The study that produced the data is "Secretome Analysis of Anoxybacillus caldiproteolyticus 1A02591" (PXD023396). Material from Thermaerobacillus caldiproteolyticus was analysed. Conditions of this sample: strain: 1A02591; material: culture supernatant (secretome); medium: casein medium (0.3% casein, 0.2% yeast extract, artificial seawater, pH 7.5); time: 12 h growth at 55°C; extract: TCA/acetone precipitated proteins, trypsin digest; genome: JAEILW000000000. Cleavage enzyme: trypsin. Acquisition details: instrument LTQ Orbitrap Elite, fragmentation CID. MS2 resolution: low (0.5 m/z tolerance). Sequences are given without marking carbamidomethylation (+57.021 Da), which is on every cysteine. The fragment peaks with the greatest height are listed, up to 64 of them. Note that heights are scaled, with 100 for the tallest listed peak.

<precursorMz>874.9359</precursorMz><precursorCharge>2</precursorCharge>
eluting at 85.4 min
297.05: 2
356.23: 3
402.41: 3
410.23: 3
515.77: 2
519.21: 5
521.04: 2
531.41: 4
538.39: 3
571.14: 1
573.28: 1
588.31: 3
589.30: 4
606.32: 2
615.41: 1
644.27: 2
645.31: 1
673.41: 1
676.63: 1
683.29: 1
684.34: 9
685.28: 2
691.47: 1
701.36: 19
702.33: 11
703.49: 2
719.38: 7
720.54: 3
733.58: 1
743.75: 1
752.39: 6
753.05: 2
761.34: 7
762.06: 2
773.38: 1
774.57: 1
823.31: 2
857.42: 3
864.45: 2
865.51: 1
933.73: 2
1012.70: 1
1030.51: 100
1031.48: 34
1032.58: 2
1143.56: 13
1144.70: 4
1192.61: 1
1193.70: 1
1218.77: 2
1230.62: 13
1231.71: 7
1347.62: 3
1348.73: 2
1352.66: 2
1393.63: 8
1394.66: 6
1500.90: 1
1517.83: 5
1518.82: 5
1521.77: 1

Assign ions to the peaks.
y4	402.41
y5	531.41
y9	1030.51
y10	1143.56
y11	1230.62
y12	1393.63
y13 2+	761.34
b3	356.23
b4	519.21
b5	606.32
b6	719.38
b11	1347.62
b13	1517.83
y13-H2O 2+	752.39
b5-H2O	588.31
b5-NH3	589.30
b6-H2O	701.36
b6 isotope	720.54
y9 isotope	1031.48
y10 isotope	1144.70
y11 isotope	1231.71
b11 isotope	1348.73
y12 isotope	1394.66
b13 isotope	1518.82

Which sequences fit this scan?
NIQYSLPCELEGLGR
How sure: 0.99
Other possibilities: none close